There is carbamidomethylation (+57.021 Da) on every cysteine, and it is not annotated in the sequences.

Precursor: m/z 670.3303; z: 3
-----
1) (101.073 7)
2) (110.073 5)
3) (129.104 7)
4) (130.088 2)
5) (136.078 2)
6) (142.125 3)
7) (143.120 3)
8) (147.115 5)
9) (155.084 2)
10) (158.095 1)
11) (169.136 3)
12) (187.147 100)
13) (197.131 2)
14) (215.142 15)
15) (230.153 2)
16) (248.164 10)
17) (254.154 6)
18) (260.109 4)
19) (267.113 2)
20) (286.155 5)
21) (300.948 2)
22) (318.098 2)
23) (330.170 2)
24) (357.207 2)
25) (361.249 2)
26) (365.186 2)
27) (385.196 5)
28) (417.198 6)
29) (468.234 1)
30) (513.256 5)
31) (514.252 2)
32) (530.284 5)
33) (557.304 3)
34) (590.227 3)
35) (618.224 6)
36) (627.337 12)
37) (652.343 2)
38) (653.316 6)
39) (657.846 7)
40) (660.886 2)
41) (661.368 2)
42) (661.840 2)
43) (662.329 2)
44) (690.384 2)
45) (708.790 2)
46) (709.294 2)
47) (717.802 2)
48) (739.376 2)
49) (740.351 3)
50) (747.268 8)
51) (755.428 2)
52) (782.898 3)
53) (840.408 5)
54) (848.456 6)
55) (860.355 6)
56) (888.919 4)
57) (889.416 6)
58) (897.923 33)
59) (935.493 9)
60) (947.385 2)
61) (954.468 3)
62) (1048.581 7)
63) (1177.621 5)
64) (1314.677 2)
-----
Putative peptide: TIDDSYHELSGTNNTITK
Estimated probability: 99%
Modifications: none | Molecular formula: C84H133N23O34 | Calculated monoisotopic mass: 2007.9385 Da | Precursor mass error: +15.2 ppm | Intensity explained: 66% | Cleavages seen: 14 of 17 | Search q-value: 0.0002 | Protein match: Cell envelope-related function transcriptional attenuator common domain-containing protein (CKN69_00300, A0A5F0MH90) | Location: 54-71
Peak assignments:
- imm. H, 110.073
- y1-H2O, 129.104
- y1-NH3, 130.088
- imm. Y, 136.078
- y1, 147.115
- a2, 187.147
- b2-H2O, 197.131
- b2, 215.142
- y2-H2O, 230.153
- y2, 248.164
- int(HE), 267.113
- int(DDS), 318.098
- b3, 330.170
- y3, 361.249
- y12²⁺, 657.846
- y6, 690.384
- y13²⁺, 739.376
- y14²⁺, 782.898
- y15²⁺, 840.408
- y8, 848.456
- y16-H2O²⁺, 888.919
- y16-NH3²⁺, 889.416
- y16²⁺, 897.923
- y9, 935.493
- y17²⁺, 954.468
- y10, 1048.581
- y11, 1177.621
- y12, 1314.677

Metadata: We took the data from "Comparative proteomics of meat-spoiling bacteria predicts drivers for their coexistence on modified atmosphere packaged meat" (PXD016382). The sample: material: bacterial cells; medium: meat simulation medium; time: exponential growth phase. Digestion enzyme: trypsin. The measurements used Q Exactive HF-X as the mass spectrometer and HCD for fragmentation.